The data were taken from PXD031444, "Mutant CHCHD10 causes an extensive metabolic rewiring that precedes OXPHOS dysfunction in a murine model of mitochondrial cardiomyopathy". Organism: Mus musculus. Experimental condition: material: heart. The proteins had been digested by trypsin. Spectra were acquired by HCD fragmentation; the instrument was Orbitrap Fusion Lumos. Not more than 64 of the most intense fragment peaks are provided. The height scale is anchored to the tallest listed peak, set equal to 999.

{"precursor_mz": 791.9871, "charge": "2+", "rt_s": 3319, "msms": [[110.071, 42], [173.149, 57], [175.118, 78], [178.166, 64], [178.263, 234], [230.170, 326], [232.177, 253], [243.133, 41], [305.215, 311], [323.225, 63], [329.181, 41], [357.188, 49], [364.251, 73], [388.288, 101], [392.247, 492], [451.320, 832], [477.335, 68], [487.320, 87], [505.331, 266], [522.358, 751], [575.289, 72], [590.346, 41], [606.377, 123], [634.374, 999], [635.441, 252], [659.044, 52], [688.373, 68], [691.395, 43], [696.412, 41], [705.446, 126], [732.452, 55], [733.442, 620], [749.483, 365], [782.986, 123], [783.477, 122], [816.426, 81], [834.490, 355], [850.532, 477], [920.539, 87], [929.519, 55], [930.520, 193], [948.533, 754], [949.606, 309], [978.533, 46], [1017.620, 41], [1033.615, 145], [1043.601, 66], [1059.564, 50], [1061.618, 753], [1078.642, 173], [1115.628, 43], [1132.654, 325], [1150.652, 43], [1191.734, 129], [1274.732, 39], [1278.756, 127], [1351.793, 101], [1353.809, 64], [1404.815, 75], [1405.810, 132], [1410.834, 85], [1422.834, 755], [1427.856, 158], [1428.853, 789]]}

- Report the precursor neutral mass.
  (m/z − 1.00728) × 2 = 1581.960 Da.

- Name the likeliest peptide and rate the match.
  [+304.2071]-SLEVTNIAK[+304.2071], probability 99%

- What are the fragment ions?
  451.320 is y1; 522.358 is y2; 635.441 is y3; 749.483 is y4; 850.532 is y5; 949.606 is y6; 1078.642 is y7; 1191.734 is y8; 392.247 is b1; 505.331 is b2; 634.374 is b3; 733.442 is b4; 834.490 is b5; 948.533 is b6; 1061.618 is b7; 1132.654 is b8; 732.452 is y4-NH3; 487.320 is b2-H2O; 930.520 is b6-H2O; 1043.601 is b7-H2O; 1115.628 is b8-NH3; 364.251 is a1; 477.335 is a2; 606.377 is a3; 705.446 is a4; 920.539 is a6; 782.986 is precursor-H2O^2; 783.477 is precursor-NH3^2; 243.133 is int LE; 329.181 is int TNI; 305.215 is cleaved tag

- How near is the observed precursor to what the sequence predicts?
  With a calculated m/z of 791.9866, the error comes to +0.6 ppm.

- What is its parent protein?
  Titin (Ttn, A2ASS6), residues 25613 to 25621.

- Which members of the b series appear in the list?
  b1, b2, b3, b4, b5, b6, b7 and b8.